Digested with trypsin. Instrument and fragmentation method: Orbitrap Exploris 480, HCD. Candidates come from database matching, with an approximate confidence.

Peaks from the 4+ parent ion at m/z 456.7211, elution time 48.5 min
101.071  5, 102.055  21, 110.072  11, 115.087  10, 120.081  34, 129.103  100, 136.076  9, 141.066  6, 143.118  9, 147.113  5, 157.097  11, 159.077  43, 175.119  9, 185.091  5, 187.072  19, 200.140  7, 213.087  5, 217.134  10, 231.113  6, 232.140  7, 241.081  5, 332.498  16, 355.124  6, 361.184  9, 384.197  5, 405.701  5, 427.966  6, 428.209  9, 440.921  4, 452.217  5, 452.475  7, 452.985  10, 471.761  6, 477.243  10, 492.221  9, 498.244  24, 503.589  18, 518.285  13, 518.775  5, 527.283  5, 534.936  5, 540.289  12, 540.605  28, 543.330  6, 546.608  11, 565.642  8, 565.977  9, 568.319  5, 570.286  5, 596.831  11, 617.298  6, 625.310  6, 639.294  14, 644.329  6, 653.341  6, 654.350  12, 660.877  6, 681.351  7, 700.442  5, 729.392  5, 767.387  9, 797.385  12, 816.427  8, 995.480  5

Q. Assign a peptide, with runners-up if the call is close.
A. {"DAEFKTHPMKFMEGR": "99%"}

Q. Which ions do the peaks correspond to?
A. 102.055 [Imm-E] | 110.072 [Imm-H] | 120.081 [Imm-F] | 159.077 [a2] | 175.119 [y1] | 187.072 [b2] | 232.140 [y2] | 332.498 [y8 3+] | 361.184 [y3] | 384.197 [y6 2+] | 427.966 [y14 4+] | 452.217 [precursor-H2O 4+] | 492.221 [y4] | 498.244 [y8 2+] | 503.589 [y12 3+] | 546.608 [y13 3+] | 570.286 [y14 3+] | 617.298 [y10 2+] | 639.294 [y5] | 681.351 [y11 2+] | 767.387 [y6] | 995.480 [y8]